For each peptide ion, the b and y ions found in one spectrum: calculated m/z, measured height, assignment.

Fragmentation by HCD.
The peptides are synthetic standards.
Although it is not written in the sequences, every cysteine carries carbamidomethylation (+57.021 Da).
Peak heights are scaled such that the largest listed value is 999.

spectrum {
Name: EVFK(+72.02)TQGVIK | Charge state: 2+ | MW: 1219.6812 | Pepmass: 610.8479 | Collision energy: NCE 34
147.11: 585 [y1]
229.12: 314 [b2]
260.20: 252 [y2]
359.27: 21 [y3]
376.19: 28 [b3]
416.29: 245 [y4]
423.26: 49 [y7^2+]
496.79: 112 [y8^2+]
544.35: 143 [y5]
645.39: 999 [y6]
845.51: 444 [y7]
862.43: 28 [b7]
992.58: 495 [y8]
}

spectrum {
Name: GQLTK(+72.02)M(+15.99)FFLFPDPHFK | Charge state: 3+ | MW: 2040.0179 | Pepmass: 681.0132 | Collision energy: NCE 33
147.11: 210 [y1]
186.09: 314 [b2]
294.18: 384 [y2]
299.17: 67 [b3]
370.69: 163 [y6^2+]
431.24: 103 [y3]
444.22: 87 [y7^2+]
528.29: 999 [y4]
643.32: 46 [y5]
740.37: 494 [y6]
747.37: 48 [b6]
887.44: 253 [y7]
894.44: 100 [b7]
1000.53: 170 [y8]
1041.51: 75 [b8]
}

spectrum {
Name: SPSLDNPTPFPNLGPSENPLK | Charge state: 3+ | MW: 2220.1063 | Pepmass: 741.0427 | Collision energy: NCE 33
147.11: 356 [y1]
185.09: 275 [b2]
260.20: 181 [y2]
272.12: 289 [b3]
357.25: 295 [y3]
392.71: 118 [y7^2+]
471.29: 111 [y4]
500.24: 67 [b5]
583.31: 269 [y11^2+]
600.34: 111 [y5]
614.28: 332 [b6]
687.37: 145 [y6]
784.42: 558 [y7]
812.38: 237 [b8]
841.44: 999 [y8]
954.53: 291 [y9]
1056.50: 155 [b10]
1068.57: 162 [y10]
1165.62: 436 [y11]
1312.69: 82 [y12]
1409.74: 93 [y13]
}

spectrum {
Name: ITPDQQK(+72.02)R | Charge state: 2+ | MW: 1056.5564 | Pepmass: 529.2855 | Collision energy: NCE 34
175.12: 274 [y1]
215.14: 152 [b2]
375.24: 50 [y2]
422.22: 999 [y6^2+]
472.74: 56 [y7^2+]
503.29: 127 [y3]
631.35: 359 [y4]
746.38: 305 [y5]
843.43: 794 [y6]
}

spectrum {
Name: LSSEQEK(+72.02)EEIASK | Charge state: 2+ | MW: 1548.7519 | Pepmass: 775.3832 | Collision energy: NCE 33
147.11: 665 [y1]
201.12: 372 [b2]
234.14: 687 [y2]
288.16: 114 [b3]
305.18: 999 [y3]
418.27: 597 [y4]
547.31: 473 [y5]
567.29: 133 [y9^2+]
676.35: 577 [y6]
876.47: 685 [y7]
1003.46: 137 [b8]
1005.51: 745 [y8]
1133.57: 414 [y9]
1262.61: 247 [y10]
1349.64: 424 [y11]
1436.68: 205 [y12]
}

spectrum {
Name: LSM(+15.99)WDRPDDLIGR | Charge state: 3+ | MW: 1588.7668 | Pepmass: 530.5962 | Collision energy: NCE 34
175.12: 411 [y1]
201.12: 177 [b2]
232.14: 65 [y2]
345.22: 111 [y3]
393.21: 27 [y7^2+]
458.31: 383 [y4]
471.26: 501 [y8^2+]
528.78: 293 [y9^2+]
573.34: 241 [y5]
621.81: 999 [y10^2+]
688.36: 23 [y6]
695.33: 353 [y11^2+]
738.85: 596 [y12^2+]
785.42: 262 [y7]
1132.47: 17 [b9]
}

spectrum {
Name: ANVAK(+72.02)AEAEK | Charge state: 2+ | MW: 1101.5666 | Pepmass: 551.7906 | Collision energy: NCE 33
147.11: 94 [y1]
186.09: 963 [b2]
276.16: 57 [y2]
285.16: 230 [b3]
347.19: 174 [y3]
356.19: 48 [b4]
374.20: 33 [y6^2+]
409.72: 30 [y7^2+]
459.25: 30 [y8^2+]
476.24: 140 [y4]
547.27: 407 [y5]
556.31: 9 [b5]
627.35: 9 [b6]
747.39: 525 [y6]
818.43: 999 [y7]
917.49: 354 [y8]
1031.54: 20 [y9]
}

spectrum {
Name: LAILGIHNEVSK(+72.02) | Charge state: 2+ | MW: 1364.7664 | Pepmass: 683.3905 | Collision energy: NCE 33
110.07: 72 [imm(H)]
185.13: 578 [b2]
298.21: 588 [b3]
393.19: 56 [y6^2+]
411.30: 33 [b4]
449.74: 22 [y7^2+]
468.32: 111 [b5]
478.25: 205 [y8^2+]
534.28: 55 [y4]
534.79: 469 [y9^2+]
581.40: 26 [b6]
591.33: 280 [y10^2+]
626.85: 171 [y11^2+]
648.32: 234 [y5]
718.46: 40 [b7]
785.38: 564 [y6]
832.50: 25 [b8]
898.46: 137 [y7]
955.48: 999 [y8]
1068.57: 644 [y9]
1181.65: 159 [y10]
1252.69: 30 [y11]
}

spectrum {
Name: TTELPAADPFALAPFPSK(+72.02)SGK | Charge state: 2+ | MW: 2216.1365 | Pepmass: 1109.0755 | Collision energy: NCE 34
147.11: 82 [y1]
203.10: 77 [b2]
204.13: 36 [y2]
291.17: 120 [y3]
332.15: 259 [b3]
445.23: 79 [b4]
491.28: 82 [y4]
675.37: 999 [y6]
822.44: 101 [y7]
919.49: 924 [y8]
990.53: 403 [y9]
1103.61: 124 [y10]
1174.65: 117 [y11]
1321.72: 60 [y12]
1418.77: 361 [y13]
1533.79: 51 [y14]
1772.92: 49 [y17]
}

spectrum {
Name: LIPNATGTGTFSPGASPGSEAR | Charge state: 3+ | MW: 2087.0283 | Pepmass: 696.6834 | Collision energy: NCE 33
175.12: 503 [y1]
227.18: 135 [b2]
246.16: 156 [y2]
308.66: 192 [y6^2+]
352.17: 45 [y7^2+]
464.73: 426 [y10^2+]
508.24: 44 [y11^2+]
519.25: 167 [y5]
616.30: 999 [y6]
703.34: 486 [y7]
774.37: 173 [y8]
831.40: 601 [y9]
928.45: 971 [y10]
1015.48: 243 [y11]
1073.56: 117 [b11]
1162.55: 70 [y12]
1320.62: 54 [y14]
}